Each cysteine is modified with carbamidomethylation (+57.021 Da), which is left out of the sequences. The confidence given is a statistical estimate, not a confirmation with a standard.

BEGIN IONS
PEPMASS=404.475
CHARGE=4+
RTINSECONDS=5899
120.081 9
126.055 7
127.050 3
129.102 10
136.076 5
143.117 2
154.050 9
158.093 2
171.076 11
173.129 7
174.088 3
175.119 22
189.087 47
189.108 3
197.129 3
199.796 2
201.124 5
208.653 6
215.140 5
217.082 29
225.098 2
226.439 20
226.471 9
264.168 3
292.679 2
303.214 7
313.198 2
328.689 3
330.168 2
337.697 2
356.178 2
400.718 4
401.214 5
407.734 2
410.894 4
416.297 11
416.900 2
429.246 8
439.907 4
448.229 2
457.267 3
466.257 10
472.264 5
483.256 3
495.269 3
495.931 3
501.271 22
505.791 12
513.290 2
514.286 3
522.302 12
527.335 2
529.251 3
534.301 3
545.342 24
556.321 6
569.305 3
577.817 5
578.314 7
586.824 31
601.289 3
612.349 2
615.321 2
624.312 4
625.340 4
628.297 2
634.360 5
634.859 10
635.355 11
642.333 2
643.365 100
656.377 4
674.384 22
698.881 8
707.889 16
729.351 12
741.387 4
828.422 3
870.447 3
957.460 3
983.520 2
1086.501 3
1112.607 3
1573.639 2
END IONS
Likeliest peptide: ISELERNVEELKR (99%)
Molecular formula: C68H119N21O24
Calculated monoisotopic mass: 1613.8737 Da
Matched intensity: 65%
Backbone bonds with an ion: 10 of 12
From protein: Laminin subunit beta-1 (LAMB1, P07942)
Position in protein: 1648-1660
Organism: Homo sapiens
Precursor neutral mass: 1613.871 Da
Annotation: 158.093: y1-17 | 173.129: a2 | 175.119: y1 | 189.087: int. SE-28 | 201.124: b2 | 208.653: y3^2 | 217.082: int. SE | 264.168: y4-18^2 | 303.214: y2 | 328.689: y5-18^2 | 330.168: b3 | 337.697: y5^2 | 416.297: y3 | 429.246: y10^3 | 472.264: y11^3 | 501.271: y12^3 | 522.302: y8^2 | 527.335: y4-18 | 545.342: y4 | 577.817: y9-18^2 | 578.314: y9-17^2 | 586.824: y9^2 | 634.360: y10-18^2 | 634.859: y10-17^2 | 635.355: y10-17^2 M+1 | 643.365: y10^2 | 656.377: y5-18 | 674.384: y5 | 698.881: y11-18^2 | 707.889: y11^2

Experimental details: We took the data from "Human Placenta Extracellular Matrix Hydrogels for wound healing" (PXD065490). The sample originates from Homo sapiens. Conditions of this sample: material: decellularized placental extracellular matrix. Digestion of the proteins employed trypsin. MS instrument: Orbitrap Exploris 480.